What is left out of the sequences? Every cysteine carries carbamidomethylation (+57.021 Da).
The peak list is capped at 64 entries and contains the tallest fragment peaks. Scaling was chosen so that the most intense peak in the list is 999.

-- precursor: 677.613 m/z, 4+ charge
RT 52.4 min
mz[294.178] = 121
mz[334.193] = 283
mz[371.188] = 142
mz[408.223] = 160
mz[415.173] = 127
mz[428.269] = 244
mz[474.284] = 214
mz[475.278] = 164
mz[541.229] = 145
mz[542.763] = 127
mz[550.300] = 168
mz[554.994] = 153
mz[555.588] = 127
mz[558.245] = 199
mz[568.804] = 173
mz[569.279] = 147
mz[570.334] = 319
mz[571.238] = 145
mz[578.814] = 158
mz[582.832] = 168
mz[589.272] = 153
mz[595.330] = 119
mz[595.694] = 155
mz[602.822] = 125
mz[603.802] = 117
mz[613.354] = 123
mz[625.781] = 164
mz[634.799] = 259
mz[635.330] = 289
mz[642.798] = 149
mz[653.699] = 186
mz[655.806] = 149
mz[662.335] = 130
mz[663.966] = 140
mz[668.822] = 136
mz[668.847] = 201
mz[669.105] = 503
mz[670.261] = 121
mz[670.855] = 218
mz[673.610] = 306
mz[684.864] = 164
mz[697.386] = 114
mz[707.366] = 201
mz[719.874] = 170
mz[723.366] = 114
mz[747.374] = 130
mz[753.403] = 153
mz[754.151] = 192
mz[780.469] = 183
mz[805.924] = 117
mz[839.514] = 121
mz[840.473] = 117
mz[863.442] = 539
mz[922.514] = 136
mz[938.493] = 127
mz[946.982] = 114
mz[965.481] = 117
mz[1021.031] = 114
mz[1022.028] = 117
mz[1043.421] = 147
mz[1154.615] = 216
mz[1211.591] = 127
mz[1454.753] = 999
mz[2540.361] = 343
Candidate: TRAGIAPLTTDGVNASAGGVQINDPRR
Reliability: good
Modifications: none; Calculated mass: 2706.4161 Da; Backbone bonds with an ion: 10 of 26; Protein match: Starch-binding associating with outer membrane (SAMN05444388_102377, A0A1M5J402); Organism: Flavobacterium johnsoniae; Neutral mass: 2706.423 Da; Order not fixed by the main ion series: T1-A6, S16-D24, P25-R27
Explained peaks:
- b7²⁺, 334.193
- y3, 428.269
- b12-H2O²⁺, 568.804
- b6, 570.334
- y12²⁺, 635.330
- y13-NH3²⁺, 662.335
- y13²⁺, 670.855
- b15²⁺, 719.874
- y6-NH3, 753.403
- b8, 780.469
- y16²⁺, 805.924
- y17²⁺, 863.442
- y20²⁺, 1021.031
- b12, 1154.615
- y14, 1454.753

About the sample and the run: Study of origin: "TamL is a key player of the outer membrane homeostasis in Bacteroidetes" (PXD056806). This one is from Flavobacterium johnsoniae. Conditions of this sample: medium: CYE medium. Proteolysis: trypsin. Acquisition was done on timsTOF Pro.